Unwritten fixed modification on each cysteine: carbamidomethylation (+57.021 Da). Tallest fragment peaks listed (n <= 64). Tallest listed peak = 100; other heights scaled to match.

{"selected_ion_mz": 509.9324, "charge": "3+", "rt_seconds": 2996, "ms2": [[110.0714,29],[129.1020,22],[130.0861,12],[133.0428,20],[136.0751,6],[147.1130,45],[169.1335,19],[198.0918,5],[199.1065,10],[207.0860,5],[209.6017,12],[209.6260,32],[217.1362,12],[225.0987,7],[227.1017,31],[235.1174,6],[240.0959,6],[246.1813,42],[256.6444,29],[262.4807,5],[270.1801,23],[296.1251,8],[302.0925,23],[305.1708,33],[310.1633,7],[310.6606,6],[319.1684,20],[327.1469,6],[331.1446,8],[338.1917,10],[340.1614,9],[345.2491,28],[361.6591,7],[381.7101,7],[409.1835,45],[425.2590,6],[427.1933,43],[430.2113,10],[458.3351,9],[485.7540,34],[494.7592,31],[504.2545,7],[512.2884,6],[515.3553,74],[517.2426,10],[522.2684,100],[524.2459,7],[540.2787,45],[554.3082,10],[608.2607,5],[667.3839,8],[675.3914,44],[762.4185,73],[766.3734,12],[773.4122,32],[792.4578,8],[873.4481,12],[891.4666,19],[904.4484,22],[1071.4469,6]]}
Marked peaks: 110.0714: Imm-H; 129.1020: y1-18; 130.0861: y1-17; 133.0428: Imm-C(cam); 147.1130: y1; 199.1065: internal PE-28; 207.0860: internal HS-18; 225.0987: internal HS; 227.1017: internal PE; 246.1813: y2; 270.1801: internal GIV; 310.1633: b6-18^2+; 319.1684: b6^2+; 331.1446: internal CGI; 340.1614: b3; 345.2491: y3; 381.7101: y7^2+; 409.1835: b4-18; 427.1933: b4; 430.2113: internal CGIV; 458.3351: y4; 485.7540: y9-18^2+; 494.7592: y9^2+; 504.2545: p-17^3+; 515.3553: y5; 522.2684: b5-18; 540.2787: b5; 675.3914: y6; 762.4185: y7; 766.3734: b7; 873.4481: y8-18; 891.4666: y8
Sequences that fit:
  TTHSIPESCGIVVK 99%
Modified residues: only the fixed ones
Chemical formula: C65H110N18O22S
Calculated mass: 1526.7763 Da
Matched intensity: 72%
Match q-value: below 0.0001
Protein match: Ribonuclease J (rnj, A0A3Q8CYS2)
Location: 136-149
Observed mass: 1526.775 Da
Stretches of unproven order: T1-H3

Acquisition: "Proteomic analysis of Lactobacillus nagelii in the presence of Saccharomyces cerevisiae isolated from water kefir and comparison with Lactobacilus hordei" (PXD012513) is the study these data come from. Proteins were proteolysed with trypsin. Precursors were fragmented using HCD; instrument: Q Exactive HF.